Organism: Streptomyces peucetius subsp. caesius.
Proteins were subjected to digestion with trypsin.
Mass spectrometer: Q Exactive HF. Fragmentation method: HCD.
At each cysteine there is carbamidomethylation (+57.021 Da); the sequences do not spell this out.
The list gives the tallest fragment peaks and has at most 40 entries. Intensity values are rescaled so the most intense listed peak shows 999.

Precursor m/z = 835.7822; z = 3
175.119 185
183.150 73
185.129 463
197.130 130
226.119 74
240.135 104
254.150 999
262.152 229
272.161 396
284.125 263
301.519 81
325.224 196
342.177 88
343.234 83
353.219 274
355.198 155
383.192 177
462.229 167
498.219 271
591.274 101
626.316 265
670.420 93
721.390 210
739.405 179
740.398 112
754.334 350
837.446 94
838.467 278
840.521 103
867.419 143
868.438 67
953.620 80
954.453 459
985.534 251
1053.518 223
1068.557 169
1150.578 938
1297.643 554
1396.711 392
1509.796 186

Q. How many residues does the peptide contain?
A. 23 amino acid residues.

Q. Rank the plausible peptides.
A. LASVPADVDKIVFPVSIYEAESR - firm

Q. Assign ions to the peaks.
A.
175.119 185 y1
183.150 73 unknown
185.129 463 b2
197.130 130 internal VP
226.119 74 unknown
240.135 104 unknown
254.150 999 b3-H2O
262.152 229 y2
272.161 396 b3
284.125 263 internal PAD
301.519 81 unknown
325.224 196 unknown
342.177 88 unknown
343.234 83 unknown
353.219 274 b4-H2O
355.198 155 internal ASVP
383.192 177 internal VPAD
462.229 167 y4
498.219 271 internal PADVD
591.274 101 y5
626.316 265 internal PADVDK
670.420 93 unknown
721.390 210 unknown
739.405 179 unknown
740.398 112 unknown
754.334 350 y6
837.446 94 unknown
838.467 278 unknown
840.521 103 unknown
867.419 143 y7
868.438 67 b9
953.620 80 unknown
954.453 459 y8
985.534 251 unknown
1053.518 223 y9
1068.557 169 unknown
1150.578 938 y10
1297.643 554 y11
1396.711 392 y12
1509.796 186 y13

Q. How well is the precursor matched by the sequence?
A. The expected m/z is 835.7794, making the error +3.4 ppm.

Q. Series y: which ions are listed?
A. y1, y2, y4, y5, y6, y7, y8, y9, y10, y11, y12 and y13.

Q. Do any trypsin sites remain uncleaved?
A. Missed sites: 1, after K10.

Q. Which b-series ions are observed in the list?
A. b2, b3 and b9.